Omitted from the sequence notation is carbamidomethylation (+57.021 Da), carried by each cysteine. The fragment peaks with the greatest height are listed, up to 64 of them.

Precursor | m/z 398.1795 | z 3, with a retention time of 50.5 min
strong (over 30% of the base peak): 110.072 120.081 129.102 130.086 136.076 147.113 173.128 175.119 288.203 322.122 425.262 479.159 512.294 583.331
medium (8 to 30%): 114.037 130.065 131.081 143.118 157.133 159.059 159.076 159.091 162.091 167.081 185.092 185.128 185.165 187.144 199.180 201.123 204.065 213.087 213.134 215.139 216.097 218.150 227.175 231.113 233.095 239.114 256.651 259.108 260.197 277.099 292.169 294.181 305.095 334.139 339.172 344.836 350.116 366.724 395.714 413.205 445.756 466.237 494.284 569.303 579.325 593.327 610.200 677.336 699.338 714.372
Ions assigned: 175.12: y1; 288.20: y2; 425.26: y3; 213.13: y3++; 512.29: y4; 256.65: y4++; 583.33: y5; 292.17: y5++; 714.37: y6; 350.12: b2; 479.16: b3; 610.20: b4; 494.28: y4-H2O; 413.21: y7-H2O++; 159.06: a1; 322.12: a2; 110.07: imm. H; 136.08: imm. Y
Call: [Delta:H(2)C(2)]-CYEMASHLR
Assignment confidence: fairly high
Calculated mass: 1191.5165 Da
Precursor mass error: +0.1 ppm
Intensity explained: 39%
Protein: Profilin-1 (PFN1, P07737)
Location: 128-136
Observed mass: 1191.517 Da

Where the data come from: Taxonomy: Homo sapiens. Experimental condition: strain: LN308 glioblastoma cell line; material: conditioned medium (secretome); medium: serum-free DMEM; extract: ethanol-precipitated proteins, tryptic digest. The proteins had been digested by trypsin. Run on Q Exactive, fragmented with HCD.